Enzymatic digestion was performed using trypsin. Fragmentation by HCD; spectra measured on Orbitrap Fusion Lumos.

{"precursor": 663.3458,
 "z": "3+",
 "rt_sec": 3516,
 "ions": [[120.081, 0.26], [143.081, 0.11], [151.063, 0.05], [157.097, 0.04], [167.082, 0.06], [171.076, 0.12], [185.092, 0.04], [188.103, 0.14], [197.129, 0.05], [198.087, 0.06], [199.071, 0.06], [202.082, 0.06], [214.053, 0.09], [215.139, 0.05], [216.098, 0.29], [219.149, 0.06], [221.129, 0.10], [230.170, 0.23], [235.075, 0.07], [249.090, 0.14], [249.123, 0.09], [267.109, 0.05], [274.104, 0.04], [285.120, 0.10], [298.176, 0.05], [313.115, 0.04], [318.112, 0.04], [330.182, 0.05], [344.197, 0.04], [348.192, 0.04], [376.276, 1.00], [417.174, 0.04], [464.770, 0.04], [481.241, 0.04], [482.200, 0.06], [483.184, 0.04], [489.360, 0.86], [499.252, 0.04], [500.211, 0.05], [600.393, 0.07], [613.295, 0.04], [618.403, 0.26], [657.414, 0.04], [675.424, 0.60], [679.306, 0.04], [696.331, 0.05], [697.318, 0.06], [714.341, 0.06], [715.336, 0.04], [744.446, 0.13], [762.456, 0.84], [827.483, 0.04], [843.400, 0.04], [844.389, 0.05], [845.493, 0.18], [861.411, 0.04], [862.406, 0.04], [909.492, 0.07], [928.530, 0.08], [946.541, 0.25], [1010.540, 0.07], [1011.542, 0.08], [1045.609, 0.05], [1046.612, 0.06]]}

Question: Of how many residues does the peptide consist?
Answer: The peptide is 16 residues long.

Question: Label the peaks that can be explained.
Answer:
- 120.081: imm. F
- 188.103: a2
- 197.129: internal-TL-H2O
- 198.087: b2-H2O
- 199.071: b2-NH3
- 202.082: internal-NS
- 215.139: internal-TL
- 216.098: b2
- 221.129: internal-TF-CO
- 230.170: whole tag
- 235.075: internal-M(+15.99)S
- 249.090: internal-TM(+15.99)
- 249.123: internal-TF
- 274.104: internal-SGE
- 313.115: b3-NH3
- 330.182: internal-TFV-H2O
- 348.192: internal-TFV
- 376.276: y1
- 417.174: b4
- 489.360: y2
- 500.211: b5-H2O
- 600.393: y3-H2O
- 613.295: b6-H2O
- 618.403: y3
- 657.414: y4-H2O
- 675.424: y4
- 714.341: b7-H2O
- 744.446: y5-H2O
- 762.456: y5
- 845.493: y6-CH4SO
- 861.411: b8-H2O
- 909.492: y6
- 946.541: y7-CH4SO
- 1010.540: y7
- 1011.542: y7 isotope
- 1045.609: y8-CH4SO
- 1046.612: y8-CH4SO isotope

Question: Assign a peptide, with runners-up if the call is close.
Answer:
1) NTNSTLTFVTM(+15.99)SGELK(+229.16) | 0.99

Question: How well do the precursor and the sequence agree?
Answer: The deviation from the calculated m/z of 663.3451 is +1.0 ppm.

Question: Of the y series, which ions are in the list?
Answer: y1, y2, y3, y4, y5, y6 and y7.

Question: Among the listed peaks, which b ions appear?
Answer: b2 and b4.